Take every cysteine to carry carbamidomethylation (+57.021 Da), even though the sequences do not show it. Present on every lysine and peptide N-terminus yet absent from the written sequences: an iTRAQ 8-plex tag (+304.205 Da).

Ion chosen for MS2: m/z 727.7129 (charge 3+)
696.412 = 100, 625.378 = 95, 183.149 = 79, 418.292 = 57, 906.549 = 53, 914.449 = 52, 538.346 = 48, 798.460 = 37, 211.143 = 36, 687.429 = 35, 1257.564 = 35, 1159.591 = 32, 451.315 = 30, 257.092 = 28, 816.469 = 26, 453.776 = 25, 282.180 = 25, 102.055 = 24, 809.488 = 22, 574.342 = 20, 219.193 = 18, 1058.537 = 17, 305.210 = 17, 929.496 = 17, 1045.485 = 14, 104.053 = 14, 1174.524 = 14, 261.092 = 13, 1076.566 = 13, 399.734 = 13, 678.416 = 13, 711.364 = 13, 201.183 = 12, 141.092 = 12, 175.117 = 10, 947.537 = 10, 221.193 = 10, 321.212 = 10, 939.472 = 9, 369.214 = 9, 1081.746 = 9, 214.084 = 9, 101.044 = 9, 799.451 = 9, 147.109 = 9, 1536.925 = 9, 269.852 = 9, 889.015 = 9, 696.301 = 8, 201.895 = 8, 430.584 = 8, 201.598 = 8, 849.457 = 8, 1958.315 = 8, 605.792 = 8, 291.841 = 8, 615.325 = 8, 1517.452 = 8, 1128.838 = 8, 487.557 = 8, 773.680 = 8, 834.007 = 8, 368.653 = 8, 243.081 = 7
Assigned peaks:
451.315	y1
538.346	y2
625.378	y3
696.412	y4
809.488	y5
906.549	y6
453.776	y6 2+
418.292	b1
914.449	b5
1045.485	b6
1174.524	b7
574.342	b3-H3PO4
687.429	b4-H3PO4
816.469	b5-H3PO4
1257.564	b8-H2O
183.149	int PI-CO
211.143	int PI
243.081	int EM-H2O
261.092	int EM
282.180	int PIA
369.214	int PIAS
102.055	E immonium
104.053	M immonium
305.210	intact tag
Proposed peptides:
1. ISS[Phospho]IEMETPIASSK, 80%
2. IS[Phospho]SIEMETPIASSK, 20%
Observed mass: 2180.117 Da

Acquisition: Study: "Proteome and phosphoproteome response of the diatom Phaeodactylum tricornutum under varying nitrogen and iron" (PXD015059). The sample material stems from Phaeodactylum tricornutum. Recorded for this sample: material: cells; fraction: fraction 2. Run on LTQ Orbitrap Velos.